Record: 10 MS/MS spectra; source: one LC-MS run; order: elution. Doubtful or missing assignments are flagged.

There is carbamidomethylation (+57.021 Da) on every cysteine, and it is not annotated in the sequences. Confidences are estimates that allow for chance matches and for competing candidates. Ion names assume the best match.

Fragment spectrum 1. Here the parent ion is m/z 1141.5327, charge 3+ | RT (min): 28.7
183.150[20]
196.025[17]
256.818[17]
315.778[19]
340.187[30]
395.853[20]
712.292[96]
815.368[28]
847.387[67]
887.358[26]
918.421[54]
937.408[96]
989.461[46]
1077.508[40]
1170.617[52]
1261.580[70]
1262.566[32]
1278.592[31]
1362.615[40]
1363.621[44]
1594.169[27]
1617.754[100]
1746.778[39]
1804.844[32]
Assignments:
y18 1617.754
b8 937.408
b6 712.292
y14 1261.580
y9 847.387
y10 918.421
y11 989.461
y15 isotope 1363.621
y15 1362.615
y19 1746.778
b17 1804.844
int(PIE) 340.187
Putative peptide: TETNHEPQPGSVTSPIEPSATGQSAASGSGSEAPR via the M+1 peak
Confidence in the match: good, 90%
Other possibilities: none in contention
Modified residues: none
Matched intensity: 68%
Taxon: Madurella mycetomatis

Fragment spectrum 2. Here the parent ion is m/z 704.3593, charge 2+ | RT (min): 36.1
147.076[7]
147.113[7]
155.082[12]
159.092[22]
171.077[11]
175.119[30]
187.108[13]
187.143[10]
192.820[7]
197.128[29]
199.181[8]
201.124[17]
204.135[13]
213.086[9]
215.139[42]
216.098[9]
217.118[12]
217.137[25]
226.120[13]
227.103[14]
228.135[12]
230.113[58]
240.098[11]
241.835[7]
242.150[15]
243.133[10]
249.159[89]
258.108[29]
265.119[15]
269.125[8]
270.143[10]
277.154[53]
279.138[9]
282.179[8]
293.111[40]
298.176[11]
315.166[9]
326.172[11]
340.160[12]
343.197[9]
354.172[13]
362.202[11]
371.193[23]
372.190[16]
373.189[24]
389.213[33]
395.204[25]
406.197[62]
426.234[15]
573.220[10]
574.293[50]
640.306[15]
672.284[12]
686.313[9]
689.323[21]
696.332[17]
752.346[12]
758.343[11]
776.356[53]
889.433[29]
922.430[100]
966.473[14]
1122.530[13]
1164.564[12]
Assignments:
a2 249.159
b3 406.197
y8 776.356
b2 277.154
y6 574.293
y4 389.213
y9 889.433
y7 689.323
y4-NH3 372.190
y2 204.135
y2-NH3 187.108
y7-NH3 672.284
y8-H2O 758.343
y3-NH3 315.166
y6-NH3++ 279.138
y1 147.113
Putative peptide: IYEILSN(+0.98)GQGQGK
Confidence in the match: firm, 99%
Other possibilities: none in contention
Modified residues: deamidation on N7
Error: -0.1 ppm
Matched intensity: 36%
Taxon: Madurella mycetomatis

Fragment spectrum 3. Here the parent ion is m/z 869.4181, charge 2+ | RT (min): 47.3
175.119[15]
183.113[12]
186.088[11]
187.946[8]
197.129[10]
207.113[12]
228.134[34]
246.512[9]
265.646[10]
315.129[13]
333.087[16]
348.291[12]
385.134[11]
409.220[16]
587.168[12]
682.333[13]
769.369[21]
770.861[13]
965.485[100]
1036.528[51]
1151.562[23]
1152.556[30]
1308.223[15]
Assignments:
y8 965.485
y9 1036.528
b2 228.134
y10 isotope 1152.556
y10 1151.562
y6 769.369
y3 409.220
y1 175.119
y5 682.333
int(NA) 186.088
int(PV) 197.129
Putative peptide: LNAGTEDAPVSCISFR via the M+1 peak
Confidence in the match: firm, 99%
Other possibilities: none in contention
Modified residues: only the fixed ones
Matched intensity: 70%
Taxon: Madurella mycetomatis

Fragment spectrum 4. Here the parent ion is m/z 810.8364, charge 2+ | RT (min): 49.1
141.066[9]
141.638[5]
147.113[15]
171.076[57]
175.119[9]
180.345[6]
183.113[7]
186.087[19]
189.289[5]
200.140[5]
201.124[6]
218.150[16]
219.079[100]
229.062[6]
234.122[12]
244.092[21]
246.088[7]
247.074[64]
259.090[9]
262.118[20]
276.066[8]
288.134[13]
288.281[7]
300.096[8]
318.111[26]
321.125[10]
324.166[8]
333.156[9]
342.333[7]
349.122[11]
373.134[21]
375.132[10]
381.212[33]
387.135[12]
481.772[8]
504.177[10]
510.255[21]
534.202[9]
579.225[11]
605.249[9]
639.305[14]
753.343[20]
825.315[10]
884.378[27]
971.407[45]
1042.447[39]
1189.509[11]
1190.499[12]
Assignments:
a2 219.079
b2 247.074
y8 971.407
y9 1042.447
y3 381.212
y7 884.378
b3 318.111
y4 510.255
int(NE) 244.092
int(NEE) 373.134
y6 753.343
int(NF) 262.118
int(AN) 186.087
y2 218.150
y1 147.113
y5 639.305
int(NF-CO) 234.122
b5 579.225
y10 1189.509
int(MNE) 375.132
int(MNEE) 504.177
int(ANF) 333.156
int(EE) 259.090
b3-H2O 300.096
int(MN) 246.088
b2-H2O 229.062
y2-NH3 201.124
y2-H2O 200.140
Putative peptide: DMANFASMNEEYAK
Confidence in the match: firm, 99%
Other possibilities: none in contention
Modified residues: none
Error: -0.8 ppm
Matched intensity: 73%
Taxon: Madurella mycetomatis

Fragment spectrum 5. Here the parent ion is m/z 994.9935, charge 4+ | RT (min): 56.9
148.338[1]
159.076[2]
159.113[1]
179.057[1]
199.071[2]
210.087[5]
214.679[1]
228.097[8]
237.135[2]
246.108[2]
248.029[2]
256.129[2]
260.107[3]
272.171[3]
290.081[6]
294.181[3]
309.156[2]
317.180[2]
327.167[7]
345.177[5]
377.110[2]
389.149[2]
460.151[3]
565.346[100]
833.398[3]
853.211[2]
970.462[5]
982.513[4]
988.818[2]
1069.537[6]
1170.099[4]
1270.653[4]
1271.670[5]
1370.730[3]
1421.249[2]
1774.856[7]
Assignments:
y5 565.346
b3-H2O 228.097
b4-H2O 327.167
y19-NH3++ 1069.537
int(CE) 290.081
b4 345.177
y21++ 1170.099
y12 1270.653
int(VC) 260.107
y2 272.171
int(PPV) 294.181
a4 317.180
int(VCE) 389.149
b3 246.108
int(CES) 377.110
int(VH) 237.135
b2 159.076
Putative peptide: ASSVVCESTVDGPSFLPSYKEEVHVTSTTTVDPPVPR via the M+2 peak
Confidence in the match: tentative, 60%
Other possibilities: none in contention

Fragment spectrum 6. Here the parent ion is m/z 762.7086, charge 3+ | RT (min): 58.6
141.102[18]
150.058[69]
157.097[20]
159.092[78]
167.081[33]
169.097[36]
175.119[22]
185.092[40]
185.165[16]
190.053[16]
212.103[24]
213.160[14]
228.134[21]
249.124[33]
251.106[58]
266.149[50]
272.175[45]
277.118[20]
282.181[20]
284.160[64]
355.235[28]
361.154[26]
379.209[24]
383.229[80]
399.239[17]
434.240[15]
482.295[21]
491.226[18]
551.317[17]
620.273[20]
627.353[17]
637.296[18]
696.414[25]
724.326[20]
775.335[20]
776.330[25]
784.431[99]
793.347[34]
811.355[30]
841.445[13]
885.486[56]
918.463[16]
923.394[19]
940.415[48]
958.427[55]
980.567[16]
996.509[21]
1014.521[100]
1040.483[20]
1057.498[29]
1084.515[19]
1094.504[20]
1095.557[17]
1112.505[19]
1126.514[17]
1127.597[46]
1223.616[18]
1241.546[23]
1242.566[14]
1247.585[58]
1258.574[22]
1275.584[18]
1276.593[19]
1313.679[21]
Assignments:
int(PSVV) 383.229
y1 150.058
int(PSV) 284.160
y2 251.106
b8 958.427
int(PAP) 266.149
b8-H2O 940.415
b7-H2O 793.347
b7 811.355
b9 1057.498
y3-H2O 361.154
b3 379.209
b11-NH3 1241.546
b11 1258.574
int(PSVVV) 482.295
b5-NH3 620.273
b6 724.326
b5 637.296
b4-NH3 491.226
int(PAPSVV) 551.317
b10-H2O 1126.514
Putative peptide: QLHEESSFVSNPAPSVVVQTM
Confidence in the match: good, 90%
Other possibilities: none in contention
Modified residues: none
Error: +1.8 ppm
Matched intensity: 38%
Taxon: Madurella mycetomatis

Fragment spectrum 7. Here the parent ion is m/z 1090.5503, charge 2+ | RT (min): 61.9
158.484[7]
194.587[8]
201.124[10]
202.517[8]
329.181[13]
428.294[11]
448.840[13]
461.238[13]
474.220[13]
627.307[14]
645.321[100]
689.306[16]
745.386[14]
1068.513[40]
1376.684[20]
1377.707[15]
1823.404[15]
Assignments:
y6 645.321
y13 1376.684
b7 689.306
y6-H2O 627.307
y14++ 745.386
int(LSQ) 329.181
b5 474.220
int(PTYV) 461.238
int(SL) 201.124
Putative peptide: DGTSLSQIPTYVTAVPNGTEK via the M+2 peak
Confidence in the match: tentative, 60%
Other possibilities: none in contention

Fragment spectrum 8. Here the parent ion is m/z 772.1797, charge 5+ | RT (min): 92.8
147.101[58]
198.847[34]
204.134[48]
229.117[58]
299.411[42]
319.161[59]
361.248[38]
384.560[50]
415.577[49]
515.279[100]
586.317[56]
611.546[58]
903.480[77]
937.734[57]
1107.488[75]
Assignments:
y5 515.279
y9 903.480
y3 319.161
b2 229.117
y6 586.317
y2 204.134
Putative peptide: DITDILKDESSHAHSEAAYEVLDDSLVGFLAPVN(+0.98)GK
Confidence in the match: tentative, 60%
Other possibilities: none in contention

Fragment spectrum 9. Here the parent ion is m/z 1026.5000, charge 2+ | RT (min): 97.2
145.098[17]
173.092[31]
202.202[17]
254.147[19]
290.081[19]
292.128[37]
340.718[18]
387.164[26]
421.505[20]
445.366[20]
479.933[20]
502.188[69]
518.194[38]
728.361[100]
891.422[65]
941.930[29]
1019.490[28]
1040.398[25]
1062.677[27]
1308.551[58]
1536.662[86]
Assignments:
b6 728.361
b12 1536.662
b4 502.188
b7 891.422
b10 1308.551
int(CEID) 518.194
int(YQ) 292.128
int(TA) 173.092
b8 1019.490
b3 387.164
int(CE) 290.081
int(TA-CO) 145.098
Putative peptide: RDDDLLYQCEIDLVTAL
Confidence in the match: good, 90%
Other possibilities: none in contention
Modified residues: only the fixed ones
Error: -1.3 ppm
Matched intensity: 75%
Taxon: Madurella mycetomatis

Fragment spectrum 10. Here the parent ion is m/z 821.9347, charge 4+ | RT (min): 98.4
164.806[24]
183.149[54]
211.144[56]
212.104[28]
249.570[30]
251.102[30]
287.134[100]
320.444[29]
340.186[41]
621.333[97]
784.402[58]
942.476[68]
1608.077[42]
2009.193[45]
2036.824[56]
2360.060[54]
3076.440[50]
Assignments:
b3 287.134
y5 621.333
y8 942.476
y6 784.402
int(PIE) 340.186
Putative peptide: TGQLPIEVPLIVSNHPDFAQLAASYGIEFR via the M+2 peak
Confidence in the match: tentative, 55%
Other possibilities: none in contention

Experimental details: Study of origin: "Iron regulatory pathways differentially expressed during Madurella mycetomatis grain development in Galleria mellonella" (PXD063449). The material is from Madurella mycetomatis. Experimental condition: strain: MM55; material: mycelia; treatment: iron limitation; time: 7 days; medium: iron-deplete yeast nitrogen base with glucose and glutamine, pH 6.5; extract: SDS lysate, FASP tryptic digest. The protease used was trypsin. Instrument = Q Exactive; fragmentation = HCD.